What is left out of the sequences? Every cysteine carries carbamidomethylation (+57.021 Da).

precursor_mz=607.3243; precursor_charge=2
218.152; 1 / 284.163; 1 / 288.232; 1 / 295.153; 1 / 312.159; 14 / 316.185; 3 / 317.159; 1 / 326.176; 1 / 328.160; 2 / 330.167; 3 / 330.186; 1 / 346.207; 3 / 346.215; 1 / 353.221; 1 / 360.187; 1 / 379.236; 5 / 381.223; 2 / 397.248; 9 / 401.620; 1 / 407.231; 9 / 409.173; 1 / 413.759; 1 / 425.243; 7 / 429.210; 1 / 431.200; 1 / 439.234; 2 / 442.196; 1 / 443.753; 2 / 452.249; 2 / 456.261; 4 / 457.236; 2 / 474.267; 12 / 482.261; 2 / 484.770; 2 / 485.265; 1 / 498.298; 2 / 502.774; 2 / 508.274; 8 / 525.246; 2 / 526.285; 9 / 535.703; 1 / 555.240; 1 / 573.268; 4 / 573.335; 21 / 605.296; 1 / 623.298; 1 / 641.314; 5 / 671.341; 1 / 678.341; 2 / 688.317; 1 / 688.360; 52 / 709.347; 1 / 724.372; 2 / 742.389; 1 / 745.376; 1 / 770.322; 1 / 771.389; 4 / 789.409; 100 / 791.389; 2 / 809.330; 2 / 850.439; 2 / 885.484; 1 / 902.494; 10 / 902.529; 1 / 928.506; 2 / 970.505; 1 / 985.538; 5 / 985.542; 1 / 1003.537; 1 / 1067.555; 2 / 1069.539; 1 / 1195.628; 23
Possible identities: {"(pyro)-QVTLTDVQQAK": "99%"}
PTMs: cyclisation to pyroglutamate on the N-terminus
Molecular formula: C52H88N14O19
Calculated mass: 1212.6350 Da
Explained intensity: 75%
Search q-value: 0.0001
From protein: Type I secretion outer membrane protein RsaFa (rsaFa, A0A0H3C731)
Location: 183-193
Residues whose order the peaks leave open: Q1-V2
Explained peaks:
ion	m/z
y2	218.152
y3	346.207
y4	474.267
y5	573.335
y6	688.360
y7	789.409
y8	902.494
y9	1003.537
b3	312.159
b4	425.243
b5	526.285
b6	641.314
b10	1067.555
y4-NH3	457.236
y6-NH3	671.341
y7-H2O	771.389
y8-NH3	885.484
y9-H2O	985.538
b4-H2O	407.231
b5-H2O	508.274
b6-H2O	623.298
b8-H2O	850.439
a3	284.163
a4	397.248
int. TLT	316.185
int. QQA	328.160
int. LTD	330.167

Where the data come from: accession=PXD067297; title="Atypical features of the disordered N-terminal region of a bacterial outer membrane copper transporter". The sample comes from Caulobacter vibrioides NA1000. Sample details: strain: NA1000; medium: PYE. Protein digestion was performed with trypsin. Measurements were performed with timsTOF Pro as the instrument.